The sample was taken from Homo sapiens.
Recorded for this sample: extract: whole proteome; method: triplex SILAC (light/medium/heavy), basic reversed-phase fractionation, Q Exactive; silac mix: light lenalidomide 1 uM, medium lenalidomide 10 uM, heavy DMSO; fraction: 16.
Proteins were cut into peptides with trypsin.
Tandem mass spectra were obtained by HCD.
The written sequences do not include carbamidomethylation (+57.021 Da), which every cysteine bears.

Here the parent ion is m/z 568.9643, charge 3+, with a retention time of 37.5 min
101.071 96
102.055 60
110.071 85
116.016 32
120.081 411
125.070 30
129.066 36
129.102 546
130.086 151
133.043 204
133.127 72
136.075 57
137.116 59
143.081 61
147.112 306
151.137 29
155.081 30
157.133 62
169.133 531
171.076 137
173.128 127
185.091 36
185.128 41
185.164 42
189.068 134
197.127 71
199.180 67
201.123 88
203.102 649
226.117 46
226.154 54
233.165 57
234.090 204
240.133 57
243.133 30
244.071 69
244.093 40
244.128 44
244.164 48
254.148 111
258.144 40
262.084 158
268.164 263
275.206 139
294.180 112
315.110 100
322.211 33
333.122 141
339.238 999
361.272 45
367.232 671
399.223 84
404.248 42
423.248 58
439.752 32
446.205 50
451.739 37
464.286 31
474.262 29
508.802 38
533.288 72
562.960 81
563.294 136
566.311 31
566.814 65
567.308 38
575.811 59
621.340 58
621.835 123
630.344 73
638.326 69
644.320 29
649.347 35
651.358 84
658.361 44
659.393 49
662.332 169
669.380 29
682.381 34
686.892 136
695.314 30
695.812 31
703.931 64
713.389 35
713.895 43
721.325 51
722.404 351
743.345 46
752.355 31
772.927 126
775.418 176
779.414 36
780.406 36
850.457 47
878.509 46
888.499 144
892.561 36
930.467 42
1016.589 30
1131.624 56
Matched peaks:
147.112 y1+ +K
275.206 y2+ +K
404.248 y3+ +E
533.288 y4+ +E
662.332 y5+ +E
775.418 y6+ +L
888.499 y7+ +L
1016.589 y8+ +K
508.802 y8++
1131.624 y9+ +D
566.311 y9++
630.344 y10++ +Q
686.892 y11++ +L
722.404 y12++ +A
772.927 y13++ +T
262.084 b2+ +CT
333.122 b3+ +A
446.205 b4+ +L
930.467 b8+
129.102 y1-H2O+
130.086 y1-NH3+
258.144 y4-H2O++
644.320 y5-H2O+
621.340 y10-H2O++
621.835 y10-NH3++
713.895 y12-NH3++
244.071 b2-H2O+
315.110 b3-H2O+
133.043 a1+
234.090 a2+
562.960 p-H2O+++
563.294 p-NH3+++
101.071 immonium Q
102.055 immonium E
Top hit: CTALQDKLLEEEKK
Probability: 0.99
PTMs: only the fixed ones
Monoisotopic mass: 1703.8764 Da
Error: -3.1 ppm
Protein: THO complex subunit 2 (THOC2, Q8NI27)
Organism: Homo sapiens
Neutral mass: 1703.871 Da